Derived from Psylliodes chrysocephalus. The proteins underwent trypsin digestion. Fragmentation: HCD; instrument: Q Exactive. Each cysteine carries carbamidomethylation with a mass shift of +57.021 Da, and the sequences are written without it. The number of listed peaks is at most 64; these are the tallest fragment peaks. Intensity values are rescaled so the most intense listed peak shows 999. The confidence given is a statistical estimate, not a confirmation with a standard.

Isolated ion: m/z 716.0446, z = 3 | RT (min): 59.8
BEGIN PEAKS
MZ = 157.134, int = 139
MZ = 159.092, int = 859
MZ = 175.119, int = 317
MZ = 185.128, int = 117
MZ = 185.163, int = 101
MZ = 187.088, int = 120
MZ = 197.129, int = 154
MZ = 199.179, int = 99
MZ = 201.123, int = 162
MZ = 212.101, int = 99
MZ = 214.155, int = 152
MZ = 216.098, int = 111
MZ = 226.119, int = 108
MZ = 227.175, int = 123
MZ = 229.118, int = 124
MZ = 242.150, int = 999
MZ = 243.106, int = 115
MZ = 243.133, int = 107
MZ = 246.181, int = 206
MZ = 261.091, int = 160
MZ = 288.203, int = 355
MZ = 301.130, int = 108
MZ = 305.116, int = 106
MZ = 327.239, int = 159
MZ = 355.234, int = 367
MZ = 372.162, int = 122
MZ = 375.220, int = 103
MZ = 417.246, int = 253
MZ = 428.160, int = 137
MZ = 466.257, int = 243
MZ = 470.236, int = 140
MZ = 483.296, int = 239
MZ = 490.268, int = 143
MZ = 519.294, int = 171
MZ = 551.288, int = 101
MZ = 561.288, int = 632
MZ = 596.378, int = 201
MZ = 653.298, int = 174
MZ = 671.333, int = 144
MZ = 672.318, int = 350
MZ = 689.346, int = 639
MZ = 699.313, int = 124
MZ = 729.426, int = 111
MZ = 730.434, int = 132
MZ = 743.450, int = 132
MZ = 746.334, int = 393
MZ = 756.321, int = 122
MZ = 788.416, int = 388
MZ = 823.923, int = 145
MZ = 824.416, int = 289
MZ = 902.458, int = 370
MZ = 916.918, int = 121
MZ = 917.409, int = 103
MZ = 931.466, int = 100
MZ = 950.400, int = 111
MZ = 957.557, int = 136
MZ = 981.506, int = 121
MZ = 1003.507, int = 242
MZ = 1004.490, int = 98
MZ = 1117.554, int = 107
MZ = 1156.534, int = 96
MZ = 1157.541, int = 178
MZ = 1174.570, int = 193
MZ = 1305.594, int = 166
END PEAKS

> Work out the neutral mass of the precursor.
Taking the proton mass 1.00728 off the m/z and then multiplying by 3 gives 2145.112 Da.

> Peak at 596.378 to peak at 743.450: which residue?
Here the gap is 147.072, a match for phenylalanine (F) with its residue mass of 147.068.

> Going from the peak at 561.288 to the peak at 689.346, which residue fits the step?
The separation is 128.058, consistent with glutamine (Q) at residue mass 128.059.

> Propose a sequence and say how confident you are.
AGIIQLFGTAGNTNVQGEEVK 99%

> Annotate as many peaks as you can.
int. II-CO 199.18, int. EV-CO 201.12, a3 214.16, int. NT 216.10, int. II 227.18, int. EV 229.12, b3 242.15, y2 246.18, a4 327.24, b4 355.23, y3 375.22, b5 483.30, y5 561.29, b6 596.38, y6-H2O 671.33, y6-NH3 672.32, y6 689.35, b7 743.45, y7 788.42, y8 902.46, y9 1003.51, y10 1117.55, y11-NH3 1157.54, y11 1174.57

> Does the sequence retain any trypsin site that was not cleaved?
Zero missed sites.

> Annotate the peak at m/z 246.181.
That's y2 at m/z 246.181, in other words the last 2 residues (VK), charge 1+.